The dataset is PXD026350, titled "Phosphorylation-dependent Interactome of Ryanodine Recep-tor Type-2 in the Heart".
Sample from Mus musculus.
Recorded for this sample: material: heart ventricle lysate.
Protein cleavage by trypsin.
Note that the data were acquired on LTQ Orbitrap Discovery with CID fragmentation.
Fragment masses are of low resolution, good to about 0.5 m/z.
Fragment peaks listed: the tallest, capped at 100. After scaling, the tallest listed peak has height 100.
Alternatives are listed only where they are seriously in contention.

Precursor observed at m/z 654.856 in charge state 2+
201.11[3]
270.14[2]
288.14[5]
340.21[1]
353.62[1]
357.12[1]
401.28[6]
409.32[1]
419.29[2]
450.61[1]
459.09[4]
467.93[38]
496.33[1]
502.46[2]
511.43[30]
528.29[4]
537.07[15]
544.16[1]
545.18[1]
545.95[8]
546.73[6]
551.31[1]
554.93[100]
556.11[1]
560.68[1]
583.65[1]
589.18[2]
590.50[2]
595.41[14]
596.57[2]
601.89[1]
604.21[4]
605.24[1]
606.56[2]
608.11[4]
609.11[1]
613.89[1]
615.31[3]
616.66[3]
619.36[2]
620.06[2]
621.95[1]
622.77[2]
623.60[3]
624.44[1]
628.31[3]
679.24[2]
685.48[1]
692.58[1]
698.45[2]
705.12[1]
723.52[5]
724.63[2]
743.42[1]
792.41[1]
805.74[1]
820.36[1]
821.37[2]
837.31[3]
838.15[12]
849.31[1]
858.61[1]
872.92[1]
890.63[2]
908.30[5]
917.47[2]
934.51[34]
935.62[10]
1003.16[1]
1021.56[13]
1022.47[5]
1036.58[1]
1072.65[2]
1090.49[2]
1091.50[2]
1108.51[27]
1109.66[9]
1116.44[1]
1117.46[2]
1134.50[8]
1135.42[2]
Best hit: TVSSPNQH(cam)LLR (prob. 0.75)
Neutral mass: 1307.697 Da
Fragment assignments: 201.11 (b2) | 401.28 (y3) | 467.93 (y7 2+) | 511.43 (y8 2+ or b9 2+) | 545.95 (y9-H2O 2+) | 554.93 (y9 2+) | 595.41 (y4) | 596.57 (y4 isotope) | 723.52 (y5) | 724.63 (y5 isotope) | 837.31 (y6) | 908.30 (b8) | 934.51 (y7) | 935.62 (y7 isotope) | 1021.56 (y8 or b9) | 1108.51 (y9) | 1109.66 (y9 isotope) | 1134.50 (b10) | 1135.42 (b10 isotope)